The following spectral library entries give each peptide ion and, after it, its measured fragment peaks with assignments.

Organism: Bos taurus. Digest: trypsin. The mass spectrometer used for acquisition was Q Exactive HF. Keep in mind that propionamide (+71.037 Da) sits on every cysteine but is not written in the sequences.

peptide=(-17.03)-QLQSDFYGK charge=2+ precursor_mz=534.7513
<84.045, 23> a1
<84.081, 21> immonium K-NH3
<86.097, 100> immonium L/I
<87.056, 10>
<101.071, 42> immonium Q
<110.071, 11>
<115.335, 7>
<120.081, 69> immonium F
<122.931, 7>
<129.066, 11>
<129.102, 25> y1-H2O
<130.049, 8>
<130.086, 12> y1-NH3
<136.075, 21> immonium Y
<147.076, 19>
<147.113, 26> y1
<175.119, 12>
<185.129, 12>
<197.128, 35> a2
<204.134, 30> y2
<219.149, 30>
<225.123, 22> b2
<242.149, 8> internal LQ
<279.134, 13>
<303.562, 13>
<353.181, 20> b3
<367.195, 13> y3
<379.844, 9>
<414.184, 10> y7-NH3^2+
<455.260, 17>
<514.269, 11> y4
<580.281, 18>
<716.321, 24> y6
<723.414, 8>
<821.412, 21>
<970.520, 10>
Assignment confidence: secure, 99%

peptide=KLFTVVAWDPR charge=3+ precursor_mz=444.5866
<117.091, 6>
<120.081, 26> immonium F
<129.102, 8>
<147.112, 3>
<159.092, 12> immonium W
<161.116, 3>
<167.055, 6>
<175.119, 10> y1
<183.150, 7>
<187.087, 5>
<216.123, 4>
<226.237, 3>
<255.145, 6> y2-NH3
<272.171, 100> y2
<278.629, 6> y4-NH3^2+
<285.084, 5>
<303.552, 5>
<303.587, 4>
<330.184, 4>
<359.028, 35>
<423.209, 3>
<429.089, 3>
<472.290, 4> b4-H2O
<490.299, 6> b4
<502.289, 3>
<543.810, 7>
<560.338, 6>
<561.377, 5> a5
<571.358, 8> b5-H2O
<573.280, 5> y4
<589.368, 19> b5
<644.315, 12> y5
<688.437, 6> b6
<897.909, 3>
<1079.235, 3>
Assignment confidence: secure, 99%